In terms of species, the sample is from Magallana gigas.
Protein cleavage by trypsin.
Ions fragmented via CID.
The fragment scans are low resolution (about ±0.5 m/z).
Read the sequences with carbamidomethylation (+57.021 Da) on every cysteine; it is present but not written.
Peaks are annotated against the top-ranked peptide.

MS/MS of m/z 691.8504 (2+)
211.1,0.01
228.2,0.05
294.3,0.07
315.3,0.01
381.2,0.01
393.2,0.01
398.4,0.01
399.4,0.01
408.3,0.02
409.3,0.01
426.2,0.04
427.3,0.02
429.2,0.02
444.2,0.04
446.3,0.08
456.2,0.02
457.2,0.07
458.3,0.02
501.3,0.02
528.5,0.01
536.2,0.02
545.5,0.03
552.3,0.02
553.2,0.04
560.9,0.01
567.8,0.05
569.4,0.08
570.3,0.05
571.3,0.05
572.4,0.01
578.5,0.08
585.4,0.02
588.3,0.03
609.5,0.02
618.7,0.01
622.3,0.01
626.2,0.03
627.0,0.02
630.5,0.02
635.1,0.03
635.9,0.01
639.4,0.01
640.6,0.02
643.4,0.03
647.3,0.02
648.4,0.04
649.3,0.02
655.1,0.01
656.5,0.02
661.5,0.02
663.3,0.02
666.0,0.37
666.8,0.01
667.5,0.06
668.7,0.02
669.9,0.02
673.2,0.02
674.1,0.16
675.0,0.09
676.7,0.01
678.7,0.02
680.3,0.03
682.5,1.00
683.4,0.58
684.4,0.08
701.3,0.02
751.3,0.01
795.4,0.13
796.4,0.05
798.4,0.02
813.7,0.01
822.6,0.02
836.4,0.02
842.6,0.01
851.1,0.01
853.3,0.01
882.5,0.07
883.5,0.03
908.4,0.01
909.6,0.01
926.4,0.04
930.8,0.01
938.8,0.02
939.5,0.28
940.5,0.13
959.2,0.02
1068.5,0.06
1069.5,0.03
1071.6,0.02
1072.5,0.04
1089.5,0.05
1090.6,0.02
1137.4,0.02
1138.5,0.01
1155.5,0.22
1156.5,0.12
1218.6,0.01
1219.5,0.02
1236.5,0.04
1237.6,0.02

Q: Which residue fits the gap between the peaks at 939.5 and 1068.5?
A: The difference is 129.0, which corresponds to glutamate (E), residue mass 129.0.

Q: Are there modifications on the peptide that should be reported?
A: Negative.

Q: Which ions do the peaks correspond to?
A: 228.2 b2+; 294.3 y2+; 426.2 b4-H2O+; 444.2 b4+; 457.2 y3+; 458.3 y3+ 13C; 571.3 b6-NH3+; 572.4 b6-NH3+ 13C; 578.5 y10++; 588.3 b6+; 701.3 b7+; 795.4 y6+; 796.4 y6+ 13C; 882.5 y7+; 883.5 y7+ 13C; 926.4 b9+; 939.5 y8+; 940.5 y8+ 13C; 1068.5 y9+; 1069.5 y9+ 13C; 1072.5 b10-NH3+; 1089.5 b10+; 1090.6 b10+ 13C; 1155.5 y10+; 1156.5 y10+ 13C; 1219.5 b11-NH3+; 1236.5 b11+; 1237.6 b11+ 13C

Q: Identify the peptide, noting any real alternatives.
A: LNSEGSLPQYFK, 0.99

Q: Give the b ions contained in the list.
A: b2, b4, b6, b7, b9, b10 and b11.

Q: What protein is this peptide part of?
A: fumarate hydratase (A0A8W8K252), residues 431 to 442; it is shared, with other genes numbering 2.

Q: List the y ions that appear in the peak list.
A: y2, y3, y6, y7, y8, y9 and y10.